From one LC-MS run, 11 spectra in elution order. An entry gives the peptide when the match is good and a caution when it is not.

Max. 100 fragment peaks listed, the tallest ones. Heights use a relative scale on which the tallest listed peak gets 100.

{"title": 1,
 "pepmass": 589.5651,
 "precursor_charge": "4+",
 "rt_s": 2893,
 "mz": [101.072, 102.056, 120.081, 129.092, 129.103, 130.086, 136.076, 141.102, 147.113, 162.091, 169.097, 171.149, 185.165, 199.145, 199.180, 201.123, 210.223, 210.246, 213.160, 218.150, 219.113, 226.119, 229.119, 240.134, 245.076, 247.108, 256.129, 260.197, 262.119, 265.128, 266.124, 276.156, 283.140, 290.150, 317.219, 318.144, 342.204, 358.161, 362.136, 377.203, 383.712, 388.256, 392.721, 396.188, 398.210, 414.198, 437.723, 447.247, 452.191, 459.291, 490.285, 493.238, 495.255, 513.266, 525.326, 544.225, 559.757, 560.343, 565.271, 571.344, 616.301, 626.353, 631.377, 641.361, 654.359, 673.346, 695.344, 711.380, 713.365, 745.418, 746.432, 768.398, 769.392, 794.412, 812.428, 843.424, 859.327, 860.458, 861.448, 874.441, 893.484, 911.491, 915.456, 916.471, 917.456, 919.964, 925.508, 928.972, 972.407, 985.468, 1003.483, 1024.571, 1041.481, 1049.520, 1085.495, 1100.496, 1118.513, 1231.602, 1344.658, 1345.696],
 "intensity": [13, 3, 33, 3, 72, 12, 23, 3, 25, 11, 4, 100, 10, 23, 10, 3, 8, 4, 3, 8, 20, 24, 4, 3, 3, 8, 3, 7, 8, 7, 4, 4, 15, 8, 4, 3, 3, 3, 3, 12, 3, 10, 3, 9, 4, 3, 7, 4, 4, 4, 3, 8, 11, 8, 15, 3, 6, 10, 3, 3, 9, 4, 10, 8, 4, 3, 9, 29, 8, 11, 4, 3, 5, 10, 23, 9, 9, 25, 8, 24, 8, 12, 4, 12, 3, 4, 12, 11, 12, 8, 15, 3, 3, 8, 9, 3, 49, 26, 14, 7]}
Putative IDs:
1. VVGNKPASGTVIIDEYGEHQIK isolated at M+1, 0.99
Modifications: none | Bonds covered: 14 of 21 | From protein: Phosphopentomutase (deoB, Q18B86) | Protein's organism: Clostridioides difficile | Stretches of unproven order: G3-K5, P6-T10
Matched peaks:
101.072,immonium Q
102.056,immonium E
129.103,y1-H2O
130.086,y1-NH3
136.076,immonium Y
141.102,int PA-CO
147.113,y1
169.097,int PA
171.149,a2
185.165,int VI-CO
199.145,b2
201.123,int TV
213.160,int VI
229.119,int ID
245.076,int DE
256.129,int PAS
260.197,y2
266.124,int HQ
342.204,int IID
358.161,int IDE
388.256,y3
414.198,int PASGT
437.723,y7++
447.247,b10-H2O++
452.191,int GEHQ
493.238,y8-H2O++
513.266,int PASGTV
559.757,y9++
616.301,y10++
654.359,y5
711.380,y6
713.365,y12-H2O++
874.441,y7
893.484,b10-H2O
911.491,b10
915.456,b18++
919.964,y17-H2O++
928.972,y17++
985.468,y8-H2O
1003.483,y8
1100.496,y9-H2O
1118.513,y9
1231.602,y10
1344.658,y11

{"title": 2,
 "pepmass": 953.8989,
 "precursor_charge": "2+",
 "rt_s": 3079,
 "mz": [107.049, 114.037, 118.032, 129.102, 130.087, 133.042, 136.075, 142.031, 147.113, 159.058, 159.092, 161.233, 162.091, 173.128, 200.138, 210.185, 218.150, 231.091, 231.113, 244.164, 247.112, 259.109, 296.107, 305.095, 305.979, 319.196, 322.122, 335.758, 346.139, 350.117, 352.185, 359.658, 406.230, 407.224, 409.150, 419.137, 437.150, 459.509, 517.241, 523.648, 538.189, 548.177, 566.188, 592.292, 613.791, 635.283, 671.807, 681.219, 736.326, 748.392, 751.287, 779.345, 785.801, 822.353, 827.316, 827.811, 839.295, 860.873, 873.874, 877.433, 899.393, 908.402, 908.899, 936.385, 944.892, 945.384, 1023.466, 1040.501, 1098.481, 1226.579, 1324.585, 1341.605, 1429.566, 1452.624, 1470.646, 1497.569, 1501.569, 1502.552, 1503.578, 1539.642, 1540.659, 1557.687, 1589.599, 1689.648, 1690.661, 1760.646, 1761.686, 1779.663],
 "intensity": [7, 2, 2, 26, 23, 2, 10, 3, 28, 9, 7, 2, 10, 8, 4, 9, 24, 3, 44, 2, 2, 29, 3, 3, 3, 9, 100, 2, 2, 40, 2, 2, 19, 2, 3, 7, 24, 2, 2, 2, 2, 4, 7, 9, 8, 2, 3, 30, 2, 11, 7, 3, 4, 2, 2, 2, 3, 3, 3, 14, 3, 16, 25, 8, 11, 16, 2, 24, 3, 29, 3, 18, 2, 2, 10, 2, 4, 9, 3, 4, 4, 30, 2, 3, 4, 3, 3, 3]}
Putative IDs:
1. [Delta:H(2)C(2)]-C[Carbamidomethyl]YSEDWYERGESTAK, 0.90
Modifications: an acetaldehyde adduct on the N-terminus and carbamidomethylation on C1 | Bonds covered: 13 of 14 | From protein: Uncharacterized protein (CD630_15810, Q186D6) | Protein's organism: Clostridioides difficile | Stretches of unproven order: G10-E11
Matched peaks:
129.102,y1-H2O
130.087,y1-NH3
133.042,immonium C(cam)
136.075,immonium Y
147.113,y1
159.058,a1
159.092,immonium W
200.138,y2-H2O
218.150,y2
319.196,y3
322.122,a2
350.117,b2
406.230,y4
409.150,a3
419.137,b3-H2O
437.150,b3
548.177,b4-H2O
566.188,b4
592.292,y6
613.791,y10++
681.219,b5
748.392,y7
751.287,b11++
779.345,y13++
785.801,b12-H2O++
860.873,y14++
877.433,y8
944.892,precursor-H2O++
945.384,precursor-NH3++
1023.466,y9-NH3
1040.501,y9
1226.579,y10
1324.585,y11-NH3
1341.605,y11
1452.624,y12-H2O
1470.646,y12
1501.569,b11
1540.659,y13-NH3
1557.687,y13
1689.648,b13
1690.661,b13 isotope

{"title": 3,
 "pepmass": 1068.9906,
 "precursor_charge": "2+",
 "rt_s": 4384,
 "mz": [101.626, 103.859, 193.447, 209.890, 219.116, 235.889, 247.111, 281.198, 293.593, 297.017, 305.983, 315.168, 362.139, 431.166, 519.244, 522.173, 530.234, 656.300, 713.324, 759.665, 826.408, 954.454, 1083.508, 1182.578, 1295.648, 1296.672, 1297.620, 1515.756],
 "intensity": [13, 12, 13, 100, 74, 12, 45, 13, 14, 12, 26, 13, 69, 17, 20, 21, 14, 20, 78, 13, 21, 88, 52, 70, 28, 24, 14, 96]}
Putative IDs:
1. M[Oxidation]VDC[Carbamidomethyl]VGYIVEGALGHEEGGK isolated at M+1, 0.99
Modifications: oxidation on M1 and carbamidomethylation on C4 | Bonds covered: 11 of 19 | From protein: Stage IV sporulation protein A (spoIVA, Q182W3) | Protein's organism: Clostridioides difficile | Stretches of unproven order: M1-V2, G6-Y7, E10-A12, E16-K20
Matched peaks:
219.116,a2
247.111,b2
362.139,b3
519.244,y5
522.173,b4
656.300,y6
713.324,y7
826.408,y8
1083.508,y11
1182.578,y12
1295.648,y13
1515.756,y15

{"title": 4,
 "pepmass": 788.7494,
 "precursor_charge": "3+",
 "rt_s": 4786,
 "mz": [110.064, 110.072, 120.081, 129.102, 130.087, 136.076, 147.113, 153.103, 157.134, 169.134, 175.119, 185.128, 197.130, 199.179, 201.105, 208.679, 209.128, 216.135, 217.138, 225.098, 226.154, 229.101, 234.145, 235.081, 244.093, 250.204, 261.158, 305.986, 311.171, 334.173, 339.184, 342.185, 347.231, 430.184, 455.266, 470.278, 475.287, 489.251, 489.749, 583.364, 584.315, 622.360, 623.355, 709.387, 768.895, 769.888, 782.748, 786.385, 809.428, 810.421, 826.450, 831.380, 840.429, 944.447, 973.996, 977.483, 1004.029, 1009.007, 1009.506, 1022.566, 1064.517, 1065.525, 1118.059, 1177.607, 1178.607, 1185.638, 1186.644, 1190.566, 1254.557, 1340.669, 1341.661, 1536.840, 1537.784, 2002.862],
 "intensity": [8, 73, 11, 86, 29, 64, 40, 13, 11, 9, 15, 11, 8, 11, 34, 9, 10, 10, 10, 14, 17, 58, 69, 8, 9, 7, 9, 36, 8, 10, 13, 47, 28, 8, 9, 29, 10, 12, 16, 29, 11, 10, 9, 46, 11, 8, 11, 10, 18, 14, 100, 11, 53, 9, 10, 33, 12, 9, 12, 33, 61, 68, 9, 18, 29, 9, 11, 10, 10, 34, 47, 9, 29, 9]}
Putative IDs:
1. KPMIIENPVYISHMSFGALSK isolated at M+2, 0.99
Modifications: none | Bonds covered: 15 of 20 | From protein: Oxidative stress glutamate synthase (CD630_08280, Q18A21) | Protein's organism: Clostridioides difficile | Stretches of unproven order: K1-P2, M3-I4, E6-N7, P8-V9, G17-A18
Matched peaks:
110.072,immonium H
120.081,immonium F
129.102,y1-H2O
130.087,y1-NH3
136.076,immonium Y
147.113,y1
157.134,int AL-CO
169.134,int PV-CO
185.128,int AL
197.130,int PV
201.105,int PM-CO
209.128,b2-NH3
216.135,y2-H2O
225.098,int SH
226.154,b2
229.101,int PM
234.145,y2
244.093,int EN
311.171,int NPV
339.184,b3-H2O
342.185,int PMI
347.231,y3
455.266,int PMII
470.278,b4
475.287,y5
489.251,y9++
489.749,y9++ isotope
583.364,b5
584.315,b10-H2O++
622.360,y6
709.387,y7
768.895,y14++
809.428,b7-NH3
826.450,b7
840.429,y8
977.483,y9
1022.566,b9
1064.517,y10
1065.525,y10 isotope
1177.607,y11
1178.607,y11 isotope
1185.638,b10
1186.644,b10 isotope
1340.669,y12
1341.661,y12 isotope

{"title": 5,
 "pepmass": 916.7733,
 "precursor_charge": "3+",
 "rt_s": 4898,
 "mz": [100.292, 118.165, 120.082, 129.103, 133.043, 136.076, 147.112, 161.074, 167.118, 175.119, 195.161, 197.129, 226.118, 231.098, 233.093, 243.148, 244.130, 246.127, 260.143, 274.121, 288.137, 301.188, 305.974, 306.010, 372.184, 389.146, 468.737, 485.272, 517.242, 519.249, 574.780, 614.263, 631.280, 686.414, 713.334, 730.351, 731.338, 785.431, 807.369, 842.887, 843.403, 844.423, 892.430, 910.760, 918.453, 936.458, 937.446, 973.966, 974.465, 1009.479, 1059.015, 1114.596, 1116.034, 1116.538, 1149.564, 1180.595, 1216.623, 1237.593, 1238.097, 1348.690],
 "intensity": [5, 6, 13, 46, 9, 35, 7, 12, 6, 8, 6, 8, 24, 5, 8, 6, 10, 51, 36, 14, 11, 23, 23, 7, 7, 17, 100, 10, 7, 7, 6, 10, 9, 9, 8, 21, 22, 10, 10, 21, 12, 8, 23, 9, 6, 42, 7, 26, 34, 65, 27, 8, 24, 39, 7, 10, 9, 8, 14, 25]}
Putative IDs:
1. C[Carbamidomethyl]LDKNVAYVAGGGFFPN[Deamidated]GGRENTFR isolated at M+1, 0.80
Matched peaks:
120.082,immonium F
133.043,a1
136.076,immonium Y
175.119,y1
244.130,int DK
246.127,a2
274.121,b2
389.146,b3
468.737,y8++
517.242,b4
574.780,y10++
614.263,b5-NH3
631.280,b5
713.334,b6-NH3
730.351,b6
807.369,y15++
842.887,y16++
892.430,y17++
910.760,precursor-NH3+++
918.453,y8-H2O
936.458,y8
973.966,y18++
974.465,y18++ isotope
1009.479,y19++
1059.015,y20++
1116.034,y21++
1116.538,b10-H2O
1237.593,y23++
1238.097,y23++ isotope

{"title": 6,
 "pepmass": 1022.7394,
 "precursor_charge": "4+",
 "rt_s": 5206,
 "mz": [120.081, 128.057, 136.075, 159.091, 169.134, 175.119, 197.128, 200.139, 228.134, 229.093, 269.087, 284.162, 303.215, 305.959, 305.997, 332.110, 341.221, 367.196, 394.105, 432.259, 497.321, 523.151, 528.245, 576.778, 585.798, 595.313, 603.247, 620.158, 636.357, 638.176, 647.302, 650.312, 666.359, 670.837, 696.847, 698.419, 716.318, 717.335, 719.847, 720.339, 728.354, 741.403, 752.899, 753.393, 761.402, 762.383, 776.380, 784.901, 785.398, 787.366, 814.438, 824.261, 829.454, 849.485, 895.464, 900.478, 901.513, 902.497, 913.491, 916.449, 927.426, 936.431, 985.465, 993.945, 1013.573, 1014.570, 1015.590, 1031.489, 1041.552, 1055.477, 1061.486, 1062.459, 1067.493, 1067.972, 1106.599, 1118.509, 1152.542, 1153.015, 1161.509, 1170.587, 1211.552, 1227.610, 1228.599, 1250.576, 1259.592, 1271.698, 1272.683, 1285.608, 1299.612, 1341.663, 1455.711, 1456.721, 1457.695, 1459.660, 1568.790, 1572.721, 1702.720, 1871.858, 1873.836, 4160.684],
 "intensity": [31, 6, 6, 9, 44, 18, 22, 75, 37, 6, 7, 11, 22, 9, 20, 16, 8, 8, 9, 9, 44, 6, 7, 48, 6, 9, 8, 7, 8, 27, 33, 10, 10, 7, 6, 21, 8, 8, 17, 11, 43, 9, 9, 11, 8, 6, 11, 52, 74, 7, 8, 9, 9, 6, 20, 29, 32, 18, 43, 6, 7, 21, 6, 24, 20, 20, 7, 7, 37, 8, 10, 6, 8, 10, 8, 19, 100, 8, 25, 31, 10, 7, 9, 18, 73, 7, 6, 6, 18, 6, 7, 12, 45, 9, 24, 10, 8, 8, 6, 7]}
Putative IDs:
1. NILRPM[Oxidation]TAQEGNNLPVSTFN[Deamidated]GIEDGTFPC[Carbamidomethyl]GTAAYEKR isolated at M+2, 0.90
Modifications: oxidation on M6, deamidation on N20 and carbamidomethylation on C29 | Bonds covered: 26 of 36 | From protein: Pyruvate:ferredoxin oxidoreductase (pfo, Q183B6) | Protein's organism: Clostridioides difficile | Stretches of unproven order: N1-I2, P5-M6, T7-A8, P15-V16, S17-T18, G21-E23, G25-T26, G30-A32
Matched peaks:
120.081,immonium F
136.075,immonium Y
169.134,int PV-CO
175.119,y1
197.128,int PV
200.139,a2
228.134,b2
229.093,int NN
284.162,int PVS
303.215,y2
341.221,b3
432.259,y3
497.321,b4
528.245,y9++
576.778,y10++
585.798,b10++
595.313,y4
647.302,int PVSTFN[Deamidated]
650.312,y11++
666.359,y5
719.847,b13-NH3++
720.339,y13-H2O++
728.354,b13++
741.403,b6
776.380,b14-NH3++
784.901,b14++
785.398,b14++ isotope
895.464,y8
913.491,b8
927.426,y17-H2O++
936.431,y17++
993.945,y18++
1041.552,b9
1055.477,y9
1067.493,y19++
1106.599,b10-CH4SO
1152.542,y10
1153.015,y21-NH3++
1161.509,y21++
1170.587,b10
1227.610,b11
1250.576,y23-H2O++
1259.592,y23++
1299.612,y11
1341.663,b12
1455.711,b13
1456.721,b13 isotope
1457.695,y13
1568.790,b14
1572.721,y14
1871.858,y17

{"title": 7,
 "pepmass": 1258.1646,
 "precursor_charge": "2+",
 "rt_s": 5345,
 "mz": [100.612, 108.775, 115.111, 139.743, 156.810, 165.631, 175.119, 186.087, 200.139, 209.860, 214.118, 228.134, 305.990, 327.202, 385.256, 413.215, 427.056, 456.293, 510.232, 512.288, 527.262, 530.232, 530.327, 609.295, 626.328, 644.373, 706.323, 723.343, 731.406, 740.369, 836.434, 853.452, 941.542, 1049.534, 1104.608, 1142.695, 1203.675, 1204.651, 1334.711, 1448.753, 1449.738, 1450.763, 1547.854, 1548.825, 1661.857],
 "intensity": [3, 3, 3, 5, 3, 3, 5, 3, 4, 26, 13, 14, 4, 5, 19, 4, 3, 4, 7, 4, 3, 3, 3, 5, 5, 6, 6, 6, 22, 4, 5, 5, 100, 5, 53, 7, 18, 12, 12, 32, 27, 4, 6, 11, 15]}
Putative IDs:
1. VNLNANNLNVNMVYPISSTAPIR isolated at M+1, 0.99
Modifications: none | Bonds covered: 16 of 22 | From protein: Staygreen protein domain-containing protein (CD630_36130, Q181L4) | Protein's organism: Clostridioides difficile | Stretches of unproven order: V1-N2, N4-A5, N9-V10, P15-I16, S18-T19, P21-I22
Matched peaks:
175.119,y1
186.087,int NA
200.139,int NL-CO
214.118,b2
228.134,int NL
327.202,b3
385.256,y3
413.215,int NLNA
456.293,y4
512.288,b5
609.295,b6-NH3
626.328,b6
644.373,y6
723.343,b7-NH3
731.406,y7
740.369,b7
836.434,b8-NH3
853.452,b8
941.542,y9
1049.534,b10-NH3
1104.608,y10
1203.675,y11
1334.711,y12
1448.753,y13
1661.857,y15

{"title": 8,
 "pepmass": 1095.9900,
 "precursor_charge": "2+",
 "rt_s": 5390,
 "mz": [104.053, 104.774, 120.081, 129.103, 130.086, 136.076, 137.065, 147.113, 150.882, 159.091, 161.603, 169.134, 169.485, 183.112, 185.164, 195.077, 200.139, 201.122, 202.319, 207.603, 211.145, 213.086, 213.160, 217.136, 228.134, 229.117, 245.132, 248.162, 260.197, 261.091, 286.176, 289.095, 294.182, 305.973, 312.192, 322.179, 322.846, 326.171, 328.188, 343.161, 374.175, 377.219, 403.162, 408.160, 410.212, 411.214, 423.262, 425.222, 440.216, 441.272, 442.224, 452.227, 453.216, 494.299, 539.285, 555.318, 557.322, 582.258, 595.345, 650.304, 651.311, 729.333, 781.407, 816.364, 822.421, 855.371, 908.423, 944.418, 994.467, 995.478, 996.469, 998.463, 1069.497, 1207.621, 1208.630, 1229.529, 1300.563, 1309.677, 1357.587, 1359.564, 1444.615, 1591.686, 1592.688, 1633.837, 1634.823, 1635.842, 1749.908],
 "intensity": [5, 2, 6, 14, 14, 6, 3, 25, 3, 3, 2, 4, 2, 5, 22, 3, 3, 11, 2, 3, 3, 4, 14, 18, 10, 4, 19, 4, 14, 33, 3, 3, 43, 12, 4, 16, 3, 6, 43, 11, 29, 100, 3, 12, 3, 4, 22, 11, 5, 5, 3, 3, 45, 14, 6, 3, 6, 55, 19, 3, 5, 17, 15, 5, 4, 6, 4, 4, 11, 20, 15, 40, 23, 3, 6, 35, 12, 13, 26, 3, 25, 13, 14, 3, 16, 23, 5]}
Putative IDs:
1. QPLMEFSGAC[Carbamidomethyl]AGC[Carbamidomethyl]GETAYIK isolated at M+1, 0.98
Modifications: carbamidomethylation on C10 and carbamidomethylation on C13 | Bonds covered: 13 of 19 | From protein: Pyruvate:ferredoxin oxidoreductase (pfo, Q183B6) | Protein's organism: Clostridioides difficile | Stretches of unproven order: Q1-E5, G12-C13, G14-E15
Matched peaks:
104.053,immonium M
120.081,immonium F
129.103,y1-H2O
130.086,y1-NH3
136.076,immonium Y
147.113,y1
211.145,int PL
217.136,int LM-CO
245.132,int LM
260.197,y2
261.091,int ME
289.095,int GAC[Carbamidomethyl]
322.179,b3-NH3
374.175,int LME
408.160,int MEF
423.262,y3
453.216,b4-NH3
494.299,y4
582.258,b5-NH3
595.345,y5
729.333,b6-NH3
781.407,y7
816.364,b7-NH3
944.418,b9-NH3
998.463,y9
1069.497,y10
1229.529,y11
1300.563,y12
1357.587,y13
1444.615,y14
1591.686,y15
1592.688,y15 isotope

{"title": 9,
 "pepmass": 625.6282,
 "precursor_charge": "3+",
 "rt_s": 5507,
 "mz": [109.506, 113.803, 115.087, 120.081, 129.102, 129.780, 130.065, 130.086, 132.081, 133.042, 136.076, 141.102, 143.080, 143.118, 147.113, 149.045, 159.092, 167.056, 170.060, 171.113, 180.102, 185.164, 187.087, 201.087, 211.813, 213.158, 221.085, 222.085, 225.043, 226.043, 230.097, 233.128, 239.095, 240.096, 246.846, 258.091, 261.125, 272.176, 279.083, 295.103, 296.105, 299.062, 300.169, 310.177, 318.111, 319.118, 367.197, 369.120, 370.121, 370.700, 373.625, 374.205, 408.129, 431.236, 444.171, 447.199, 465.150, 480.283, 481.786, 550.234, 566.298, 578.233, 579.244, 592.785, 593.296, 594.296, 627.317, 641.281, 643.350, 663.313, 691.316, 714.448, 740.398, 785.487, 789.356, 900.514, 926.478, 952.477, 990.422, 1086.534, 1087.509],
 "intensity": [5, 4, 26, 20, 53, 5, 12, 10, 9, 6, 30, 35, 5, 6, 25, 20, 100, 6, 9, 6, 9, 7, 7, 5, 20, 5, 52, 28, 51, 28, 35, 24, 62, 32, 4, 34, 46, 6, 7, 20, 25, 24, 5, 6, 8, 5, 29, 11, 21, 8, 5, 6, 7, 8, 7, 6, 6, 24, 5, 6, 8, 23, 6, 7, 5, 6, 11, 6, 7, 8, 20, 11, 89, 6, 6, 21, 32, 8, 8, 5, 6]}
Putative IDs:
1. IM[Oxidation]MEGIPC[Carbamidomethyl]WPYIGYK isolated at M+1, 0.95
Modifications: oxidation on M2 and carbamidomethylation on C8 | Bonds covered: 10 of 14 | Stretches of unproven order: I1-M2, M3-G5, P7-C8
Matched peaks:
129.102,y1-H2O
130.086,y1-NH3
133.042,immonium C(cam)
136.076,immonium Y
147.113,y1
159.092,immonium W
261.125,b2
310.177,y2
318.111,int MEG
367.197,y3
370.700,y6++
374.205,int PYI
408.129,int M[Oxidation]ME
444.171,int PC[Carbamidomethyl]W
465.150,int M[Oxidation]MEG
480.283,y4
550.234,a5
578.233,b5
594.296,int PYIGY
627.317,b6-CH4SO
643.350,y5
691.316,b6
740.398,y6
926.478,y7

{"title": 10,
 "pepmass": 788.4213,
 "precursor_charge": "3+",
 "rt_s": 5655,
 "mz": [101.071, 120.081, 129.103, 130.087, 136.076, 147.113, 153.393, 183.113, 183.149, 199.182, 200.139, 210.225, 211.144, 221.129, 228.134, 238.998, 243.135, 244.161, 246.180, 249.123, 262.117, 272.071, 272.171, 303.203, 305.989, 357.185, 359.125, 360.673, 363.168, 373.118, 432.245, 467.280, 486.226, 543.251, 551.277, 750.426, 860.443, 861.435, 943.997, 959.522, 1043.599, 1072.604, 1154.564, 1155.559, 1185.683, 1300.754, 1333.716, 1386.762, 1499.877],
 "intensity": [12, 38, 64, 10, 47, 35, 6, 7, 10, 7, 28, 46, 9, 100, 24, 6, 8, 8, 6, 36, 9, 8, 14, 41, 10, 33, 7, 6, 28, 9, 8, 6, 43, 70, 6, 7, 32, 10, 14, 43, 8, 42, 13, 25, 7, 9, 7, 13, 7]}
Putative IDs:
1. TFNLAGMQLSNIIVNNDELKK isolated at M+1, 0.99
Modifications: none | Bonds covered: 10 of 20 | From protein: cysteine-S-conjugate beta-lyase (CD630_26960, Q183D0) | Protein's organism: Clostridioides difficile | Stretches of unproven order: T1-F2, A5-Q8, S10-N11, N15-K20
Matched peaks:
101.071,immonium Q
120.081,immonium F
129.103,y1-H2O
130.087,y1-NH3
147.113,y1
221.129,a2
249.123,b2
363.168,b3
750.426,y13++
860.443,y7
943.997,y17++
959.522,y8
1072.604,y9
1185.683,y10
1386.762,y12

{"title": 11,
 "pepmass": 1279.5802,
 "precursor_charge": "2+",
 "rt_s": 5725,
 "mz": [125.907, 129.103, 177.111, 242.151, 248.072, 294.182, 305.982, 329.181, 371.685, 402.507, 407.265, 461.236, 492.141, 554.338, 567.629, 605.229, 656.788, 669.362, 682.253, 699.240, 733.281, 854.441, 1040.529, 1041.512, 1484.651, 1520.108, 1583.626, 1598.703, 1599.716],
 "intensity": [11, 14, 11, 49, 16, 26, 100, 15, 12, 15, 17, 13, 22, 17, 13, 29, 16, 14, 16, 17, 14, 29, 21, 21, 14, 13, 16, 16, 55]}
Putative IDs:
1. IQSC[Carbamidomethyl]EDLLDDEQAWANDFLFK isolated at M+1, 0.95
Modifications: carbamidomethylation on C4 | Bonds covered: 10 of 20 | From protein: (R)-2-hydroxy-4-methylpentanoate CoA-transferase (hadA, Q5U921) | Protein's organism: Clostridioides difficile | Stretches of unproven order: I1-Q2, C4-D6, D9-A13, A15-N16, F20-K21
Matched peaks:
129.103,y1-H2O
242.151,b2
294.182,y2
329.181,b3
407.265,y3
492.141,int SC[Carbamidomethyl]ED
554.338,y4
669.362,y5
733.281,b6
854.441,y7
1040.529,y8
1598.703,y13
1599.716,y13 isotope

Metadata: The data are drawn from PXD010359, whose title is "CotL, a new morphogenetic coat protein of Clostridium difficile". The sample material stems from Clostridioides difficile 630. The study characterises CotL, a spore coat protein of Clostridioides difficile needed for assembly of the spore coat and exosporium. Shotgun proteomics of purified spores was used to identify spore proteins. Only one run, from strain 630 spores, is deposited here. Conditions of this sample: strain: 630; material: spores; extract: total spore proteins, urea 8 M. Enzymatic digestion was performed using trypsin. The instrument was Q Exactive HF, and the fragmentation method was HCD.